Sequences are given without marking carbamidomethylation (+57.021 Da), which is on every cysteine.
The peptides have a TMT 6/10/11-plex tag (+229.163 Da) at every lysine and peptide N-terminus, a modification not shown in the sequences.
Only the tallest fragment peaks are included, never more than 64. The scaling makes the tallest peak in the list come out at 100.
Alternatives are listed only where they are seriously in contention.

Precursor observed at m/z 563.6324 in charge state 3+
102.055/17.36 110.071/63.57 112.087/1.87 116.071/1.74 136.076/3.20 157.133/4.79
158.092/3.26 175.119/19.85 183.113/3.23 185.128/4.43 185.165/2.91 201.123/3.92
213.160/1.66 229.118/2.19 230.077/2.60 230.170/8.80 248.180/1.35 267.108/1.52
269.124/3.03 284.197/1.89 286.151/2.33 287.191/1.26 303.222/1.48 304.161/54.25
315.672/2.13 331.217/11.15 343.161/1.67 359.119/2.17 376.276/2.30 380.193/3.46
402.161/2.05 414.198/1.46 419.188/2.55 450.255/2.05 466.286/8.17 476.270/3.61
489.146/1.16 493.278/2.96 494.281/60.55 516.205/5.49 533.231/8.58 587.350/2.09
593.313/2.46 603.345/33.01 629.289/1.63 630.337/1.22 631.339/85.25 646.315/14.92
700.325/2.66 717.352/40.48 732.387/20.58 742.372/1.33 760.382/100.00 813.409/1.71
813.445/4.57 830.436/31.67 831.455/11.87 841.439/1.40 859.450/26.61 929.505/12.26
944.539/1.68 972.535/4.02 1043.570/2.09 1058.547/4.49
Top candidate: TYHEVIAINDER, probability 0.99
Mods: only the fixed ones
Calculated monoisotopic mass: 1687.8732 Da
Mass error: +1.3 ppm
Bonds covered: 11 of 11
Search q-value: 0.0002
From protein: Coenzyme A disulfide reductase (cdr, Q99VC0)
Residues: 77-88
Species: Staphylococcus aureus
Order not fixed by the main ion series: none
Marked peaks:
| m/z | ion |
|---|---|
| 175.119 | y1 |
| 304.161 | y2 |
| 419.188 | y3 |
| 533.231 | y4 |
| 646.315 | y5 |
| 717.352 | y6 |
| 830.436 | y7 |
| 929.505 | y8 |
| 1058.547 | y9 |
| 331.217 | b1 |
| 494.281 | b2 |
| 631.339 | b3 |
| 760.382 | b4 |
| 859.450 | b5 |
| 972.535 | b6 |
| 1043.570 | b7 |
| 158.092 | y1-NH3 |
| 286.151 | y2-H2O |
| 402.161 | y3-NH3 |
| 516.205 | y4-NH3 |
| 629.289 | y5-NH3 |
| 700.325 | y6-NH3 |
| 813.409 | y7-NH3 |
| 476.270 | b2-H2O |
| 742.372 | b4-H2O |
| 841.439 | b5-H2O |
| 303.222 | a1 |
| 466.286 | a2 |
| 603.345 | a3 |
| 732.387 | a4 |
| 831.455 | a5 |
| 944.539 | a6 |
| 157.133 | internal-IA-CO |
| 185.128 | internal-IA |
| 185.165 | internal-VI-CO |
| 201.123 | internal-EV-CO |
| 213.160 | internal-VI |
| 229.118 | internal-EV |
| 230.077 | internal-ND |
| 267.108 | internal-HE |
| 284.197 | internal-VIA |
| 343.161 | internal-IND |
| 359.119 | internal-NDE |
| 414.198 | internal-AIND |
| 102.055 | imm. E |
| 110.071 | imm. H |
| 112.087 | imm. R-NH3 |
| 136.076 | imm. Y |
| 230.170 | whole tag |

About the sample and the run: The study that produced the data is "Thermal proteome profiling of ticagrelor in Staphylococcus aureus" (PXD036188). Species sampled: Staphylococcus aureus. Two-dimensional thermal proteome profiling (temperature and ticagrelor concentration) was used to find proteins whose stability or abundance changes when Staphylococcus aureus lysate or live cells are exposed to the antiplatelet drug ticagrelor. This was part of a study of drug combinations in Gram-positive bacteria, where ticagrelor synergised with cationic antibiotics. Conditions of this sample: tmt mix: ticagrelor doses and temperatures (2D thermal proteome profiling). Digestion of the proteins employed trypsin. Recorded on Q Exactive.